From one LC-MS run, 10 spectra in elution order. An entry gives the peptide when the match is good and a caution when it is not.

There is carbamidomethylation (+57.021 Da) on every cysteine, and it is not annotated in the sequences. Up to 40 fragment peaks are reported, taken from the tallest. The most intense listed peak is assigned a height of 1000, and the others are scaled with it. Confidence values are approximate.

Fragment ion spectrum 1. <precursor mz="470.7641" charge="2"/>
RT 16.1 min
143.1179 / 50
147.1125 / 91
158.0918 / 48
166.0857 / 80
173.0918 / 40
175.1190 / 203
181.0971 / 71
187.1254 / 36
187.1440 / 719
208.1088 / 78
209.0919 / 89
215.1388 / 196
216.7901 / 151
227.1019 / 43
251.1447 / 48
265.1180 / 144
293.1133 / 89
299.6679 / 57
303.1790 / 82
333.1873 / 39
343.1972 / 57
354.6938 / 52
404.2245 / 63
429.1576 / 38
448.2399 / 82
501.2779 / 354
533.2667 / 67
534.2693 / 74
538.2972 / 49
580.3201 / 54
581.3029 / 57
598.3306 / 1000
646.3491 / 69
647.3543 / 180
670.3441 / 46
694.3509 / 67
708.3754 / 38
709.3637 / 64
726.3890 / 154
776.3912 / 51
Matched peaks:
175.1190	y(1) +R
333.1873	y(3) +AS
404.2245	y(4) +A
501.2779	y(5) +P
251.1447	y(5)++
598.3306	y(6) +P
299.6679	y(6)++
726.3890	y(7) +Q
215.1388	b(2) +TL
343.1972	b(3) +Q
158.0918	y(1)-NH3
580.3201	y(6)-H2O
581.3029	y(6)-NH3
708.3754	y(7)-H2O
709.3637	y(7)-NH3
354.6938	y(7)-H2O++
187.1440	a(2)
Peptide call: TLQPPAASR
ID confidence: 99%
Monoisotopic mass: 939.5138 Da
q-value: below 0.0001
Protein's organism: Bos taurus

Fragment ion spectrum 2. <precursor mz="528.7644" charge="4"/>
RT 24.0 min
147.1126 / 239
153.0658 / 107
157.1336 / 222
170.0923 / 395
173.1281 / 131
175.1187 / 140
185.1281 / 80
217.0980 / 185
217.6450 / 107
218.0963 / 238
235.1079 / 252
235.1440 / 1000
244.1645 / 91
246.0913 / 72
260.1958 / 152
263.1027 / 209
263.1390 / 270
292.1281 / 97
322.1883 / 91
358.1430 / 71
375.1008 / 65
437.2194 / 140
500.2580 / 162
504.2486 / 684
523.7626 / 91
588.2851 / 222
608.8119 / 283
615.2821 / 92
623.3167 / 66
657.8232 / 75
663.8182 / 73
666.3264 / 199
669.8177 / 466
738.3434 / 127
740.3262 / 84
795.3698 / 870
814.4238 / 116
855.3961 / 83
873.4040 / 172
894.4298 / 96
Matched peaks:
175.1187	y(1) +R
322.1883	y(2) +F
623.3167	y(5) +TAE
738.3434	y(6) +D
663.8182	y(11)++
504.2486	y(4)-H2O
Peptide call: RKPDTSTPESFKDTAEFR
ID confidence: 90%
Monoisotopic mass: 2111.0283 Da
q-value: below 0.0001
Protein's organism: Bos taurus

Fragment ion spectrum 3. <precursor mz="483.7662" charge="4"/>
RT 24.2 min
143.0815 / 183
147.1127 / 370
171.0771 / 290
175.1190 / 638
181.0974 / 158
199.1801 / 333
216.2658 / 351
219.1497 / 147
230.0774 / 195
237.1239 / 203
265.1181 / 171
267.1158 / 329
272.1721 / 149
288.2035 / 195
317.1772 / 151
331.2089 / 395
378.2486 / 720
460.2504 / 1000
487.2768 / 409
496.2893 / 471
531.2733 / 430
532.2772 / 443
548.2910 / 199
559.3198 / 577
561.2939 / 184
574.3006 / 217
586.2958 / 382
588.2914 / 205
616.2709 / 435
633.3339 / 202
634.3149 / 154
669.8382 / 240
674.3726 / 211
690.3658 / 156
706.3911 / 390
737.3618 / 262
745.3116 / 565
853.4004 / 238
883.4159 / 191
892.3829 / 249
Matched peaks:
175.1190	y(1) +R
378.2486	y(6)++
496.2893	b(4)
317.1772	b(5)++ +H
Peptide call: RLPEHSQVDDPTLLRR
ID confidence: 90%
Monoisotopic mass: 1931.0337 Da
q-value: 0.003
Protein's organism: Bos taurus

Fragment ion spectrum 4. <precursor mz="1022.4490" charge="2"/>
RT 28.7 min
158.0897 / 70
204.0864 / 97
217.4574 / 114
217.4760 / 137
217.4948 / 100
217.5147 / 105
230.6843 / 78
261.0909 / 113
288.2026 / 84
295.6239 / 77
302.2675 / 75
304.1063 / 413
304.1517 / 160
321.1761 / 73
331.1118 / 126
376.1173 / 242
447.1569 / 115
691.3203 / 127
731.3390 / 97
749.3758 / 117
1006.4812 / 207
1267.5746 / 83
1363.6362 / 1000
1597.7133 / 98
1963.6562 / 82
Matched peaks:
321.1761	y(3) +SSK
749.3758	y(8)
1363.6362	y(15)
261.0909	b(2) +ME
376.1173	b(3) +D
447.1569	b(4) +A
304.1517	y(3)-NH3
Peptide call: MEDASFPSGGNTTGVNSASSK
ID confidence: 90%
Monoisotopic mass: 2042.8851 Da
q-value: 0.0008
Protein's organism: Bos taurus

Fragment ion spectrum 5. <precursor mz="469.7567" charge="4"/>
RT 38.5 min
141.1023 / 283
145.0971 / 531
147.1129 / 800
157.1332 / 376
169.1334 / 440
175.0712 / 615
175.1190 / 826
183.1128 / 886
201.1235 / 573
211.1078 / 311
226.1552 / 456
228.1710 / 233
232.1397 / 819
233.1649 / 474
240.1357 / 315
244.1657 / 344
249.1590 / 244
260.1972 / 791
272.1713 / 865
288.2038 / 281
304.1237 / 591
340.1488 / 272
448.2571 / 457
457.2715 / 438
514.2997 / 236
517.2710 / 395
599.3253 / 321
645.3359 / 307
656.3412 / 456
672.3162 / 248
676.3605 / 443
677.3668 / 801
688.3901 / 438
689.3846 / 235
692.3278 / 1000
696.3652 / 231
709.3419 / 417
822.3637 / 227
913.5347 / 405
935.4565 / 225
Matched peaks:
147.1129	y(1) +K
260.1972	y(2) +L
688.3901	y(6)
913.5347	y(8) +PK
457.2715	y(8)++
228.1710	b(2) +VK
692.3278	b(6)
Peptide call: VKGEYDVTAPKLEGELK
ID confidence: 90%
Monoisotopic mass: 1874.9989 Da
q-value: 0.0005
Protein's organism: Bos taurus

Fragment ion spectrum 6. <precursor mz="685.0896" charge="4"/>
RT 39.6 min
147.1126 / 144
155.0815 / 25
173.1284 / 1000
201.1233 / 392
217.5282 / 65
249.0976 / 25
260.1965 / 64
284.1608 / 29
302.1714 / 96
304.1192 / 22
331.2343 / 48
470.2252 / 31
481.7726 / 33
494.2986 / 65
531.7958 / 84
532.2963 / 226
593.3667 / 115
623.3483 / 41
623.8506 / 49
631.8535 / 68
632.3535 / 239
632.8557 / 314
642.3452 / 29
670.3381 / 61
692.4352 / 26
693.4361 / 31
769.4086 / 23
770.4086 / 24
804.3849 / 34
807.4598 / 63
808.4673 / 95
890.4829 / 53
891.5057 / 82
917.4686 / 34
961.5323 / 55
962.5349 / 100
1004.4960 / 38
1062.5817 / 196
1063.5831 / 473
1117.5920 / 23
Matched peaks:
147.1126	y(1) +K
249.0976	b(2)-NH3
Peptide call: QHDQLEAQKLEYHQVVQQMEQK
ID confidence: 60%

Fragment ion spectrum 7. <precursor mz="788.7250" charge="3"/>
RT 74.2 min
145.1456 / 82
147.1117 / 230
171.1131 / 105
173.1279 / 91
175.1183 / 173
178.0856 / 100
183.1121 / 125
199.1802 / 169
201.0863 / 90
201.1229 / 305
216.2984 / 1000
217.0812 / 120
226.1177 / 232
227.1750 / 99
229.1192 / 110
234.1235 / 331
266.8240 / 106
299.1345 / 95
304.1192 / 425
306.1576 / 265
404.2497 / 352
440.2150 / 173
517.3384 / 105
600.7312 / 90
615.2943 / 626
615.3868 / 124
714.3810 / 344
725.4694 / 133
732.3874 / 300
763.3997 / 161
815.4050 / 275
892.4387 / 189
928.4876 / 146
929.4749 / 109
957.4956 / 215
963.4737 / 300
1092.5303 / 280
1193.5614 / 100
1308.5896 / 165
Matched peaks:
147.1117	y(1) +K
404.2497	y(4) +SAV
517.3384	y(5) +I
763.3997	y(7) +DM
892.4387	y(8) +E
963.4737	y(9) +A
1092.5303	y(10) +E
1193.5614	y(11) +T
1308.5896	y(12) +D
229.1192	b(2) +EV
732.3874	b(6)
957.4956	b(8) +PQ
714.3810	b(6)-H2O
201.1229	a(2)
Peptide call: EVVKFEPQVDTEAEDMISAVK
ID confidence: 99%
Monoisotopic mass: 2363.1566 Da
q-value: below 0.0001
Protein's organism: Bos taurus

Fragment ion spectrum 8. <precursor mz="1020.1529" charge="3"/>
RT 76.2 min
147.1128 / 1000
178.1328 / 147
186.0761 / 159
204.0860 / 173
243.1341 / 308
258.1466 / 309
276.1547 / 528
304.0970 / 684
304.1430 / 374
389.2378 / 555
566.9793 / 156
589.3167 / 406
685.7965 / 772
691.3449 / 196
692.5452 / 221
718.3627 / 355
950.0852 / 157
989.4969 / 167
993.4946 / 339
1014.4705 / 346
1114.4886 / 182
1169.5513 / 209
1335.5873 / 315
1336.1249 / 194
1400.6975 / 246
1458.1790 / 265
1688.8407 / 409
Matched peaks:
147.1128	y(1) +K
276.1547	y(2) +E
389.2378	y(3) +L
589.3167	y(5) +AE
718.3627	y(6) +E
989.4969	y(9) +SAI
1688.8407	y(15)
1400.6975	y(25)++
685.7965	b(12)++
1114.4886	b(20)++
1335.5873	b(24)++
258.1466	y(2)-H2O
1014.4705	prec-NH3+++
243.1341	internal EL
Peptide call: EEEGSANRRPEDQELESLSAIEAELEK
ID confidence: 90%
Monoisotopic mass: 3057.4374 Da
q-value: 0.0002
Protein's organism: Bos taurus

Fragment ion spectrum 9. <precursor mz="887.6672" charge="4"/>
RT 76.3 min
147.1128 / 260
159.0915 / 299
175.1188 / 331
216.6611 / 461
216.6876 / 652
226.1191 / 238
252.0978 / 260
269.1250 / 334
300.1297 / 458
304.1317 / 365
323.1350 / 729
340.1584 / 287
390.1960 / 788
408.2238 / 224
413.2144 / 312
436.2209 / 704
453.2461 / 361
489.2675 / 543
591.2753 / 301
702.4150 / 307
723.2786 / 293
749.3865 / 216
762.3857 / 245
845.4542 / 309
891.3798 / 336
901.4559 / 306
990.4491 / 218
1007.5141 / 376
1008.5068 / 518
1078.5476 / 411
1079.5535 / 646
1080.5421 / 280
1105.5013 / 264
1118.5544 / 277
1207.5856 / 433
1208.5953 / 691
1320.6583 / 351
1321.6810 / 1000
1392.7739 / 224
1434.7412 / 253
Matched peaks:
175.1188	y(1) +R
1105.5013	y(9)
300.1297	b(3) +ANN
413.2144	b(4) +I
891.3798	b(8)
990.4491	b(9) +V
436.2209	y(7)-H2O++
159.0915	W immonium
Peptide call: ANNIAYEDVVGGEDWNPVEEKIESQTQEEVR
ID confidence: 60%

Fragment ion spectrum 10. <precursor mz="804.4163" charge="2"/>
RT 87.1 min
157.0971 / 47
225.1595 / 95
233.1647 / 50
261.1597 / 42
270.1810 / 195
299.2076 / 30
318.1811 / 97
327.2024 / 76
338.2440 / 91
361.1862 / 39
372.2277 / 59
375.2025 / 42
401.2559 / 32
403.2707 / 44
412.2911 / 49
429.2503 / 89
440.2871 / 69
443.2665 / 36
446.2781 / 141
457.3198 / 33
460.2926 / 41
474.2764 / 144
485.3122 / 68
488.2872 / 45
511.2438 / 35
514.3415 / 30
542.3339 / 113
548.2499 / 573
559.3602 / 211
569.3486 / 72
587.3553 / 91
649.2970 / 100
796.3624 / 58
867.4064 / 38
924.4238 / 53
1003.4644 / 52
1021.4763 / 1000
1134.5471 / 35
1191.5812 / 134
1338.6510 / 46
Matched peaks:
548.2499	y(5)
649.2970	y(6) +T
796.3624	y(7) +F
867.4064	y(8) +A
924.4238	y(9) +G
1021.4763	y(10) +P
511.2438	y(10)++
1191.5812	y(12) +GL
1338.6510	y(13) +F
157.0971	b(2) +GV
270.1810	b(3) +L
587.3553	b(6) +FGL
1003.4644	y(10)-H2O
569.3486	b(6)-H2O
559.3602	a(6)
233.1647	internal LF-CO
261.1597	internal LF
318.1811	internal LFG
Peptide call: GVLFGLPGAFTPGCSK
ID confidence: 99%
Monoisotopic mass: 1606.8177 Da
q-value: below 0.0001
Protein's organism: Bos taurus

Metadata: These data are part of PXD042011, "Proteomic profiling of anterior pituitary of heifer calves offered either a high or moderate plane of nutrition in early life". The sample was obtained from Bos taurus. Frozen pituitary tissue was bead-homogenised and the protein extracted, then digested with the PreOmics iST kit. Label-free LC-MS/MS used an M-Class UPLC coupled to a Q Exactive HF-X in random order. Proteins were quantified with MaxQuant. Experimental condition: material: anterior pituitary; time: 21 weeks of age. The proteins had been digested by trypsin. The technique used to fragment the peptides was HCD.